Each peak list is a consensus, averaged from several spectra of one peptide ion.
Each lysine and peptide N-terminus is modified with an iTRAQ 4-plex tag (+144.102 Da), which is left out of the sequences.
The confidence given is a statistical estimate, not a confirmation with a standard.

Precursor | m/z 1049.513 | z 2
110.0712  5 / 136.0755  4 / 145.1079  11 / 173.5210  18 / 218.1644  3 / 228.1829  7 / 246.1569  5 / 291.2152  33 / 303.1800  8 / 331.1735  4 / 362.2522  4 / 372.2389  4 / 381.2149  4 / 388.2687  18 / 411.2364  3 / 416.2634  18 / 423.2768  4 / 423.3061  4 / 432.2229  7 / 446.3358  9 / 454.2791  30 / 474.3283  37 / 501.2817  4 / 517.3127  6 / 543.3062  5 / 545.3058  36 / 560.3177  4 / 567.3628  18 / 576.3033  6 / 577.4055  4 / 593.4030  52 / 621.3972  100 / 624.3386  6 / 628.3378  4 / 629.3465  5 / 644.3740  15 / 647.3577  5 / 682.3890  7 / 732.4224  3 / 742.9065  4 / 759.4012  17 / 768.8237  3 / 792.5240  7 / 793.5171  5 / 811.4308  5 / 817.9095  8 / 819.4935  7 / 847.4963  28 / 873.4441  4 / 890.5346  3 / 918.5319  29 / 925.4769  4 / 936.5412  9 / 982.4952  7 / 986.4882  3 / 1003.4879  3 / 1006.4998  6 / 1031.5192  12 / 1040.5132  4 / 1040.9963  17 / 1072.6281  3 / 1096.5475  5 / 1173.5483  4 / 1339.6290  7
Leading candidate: TGIEVDNENGNEDIYK [confident]
Modified residues: only the fixed ones
Bonds covered: 15 of 15
Order taken from the database: none
Identified fragments: y1 +K at 291.2152; y2 +Y at 454.2791; y3 +I at 567.3628; y4 +D at 682.3890; y5 +E at 811.4308; y6 +N at 925.4769; y7 +G at 982.4952; y8 +N at 1096.5475; y10 +NE at 1339.6290; b1 +T at 246.1569; b2 +G at 303.1800; b3 +I at 416.2634; b4 +E at 545.3058; b5 +V at 644.3740; b6 +D at 759.4012; b7 +N at 873.4441; b10 +ENG at 1173.5483; a1 at 218.1644; a3 at 388.2687; a4 at 517.3127; parent-H2O++ at 1040.5132; parent-NH3++ at 1040.9963; immonium Y at 136.0755; cleaved tag at 145.1079

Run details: Sample source (organism): Plasmodium falciparum. Method used for fragmentation: HCD.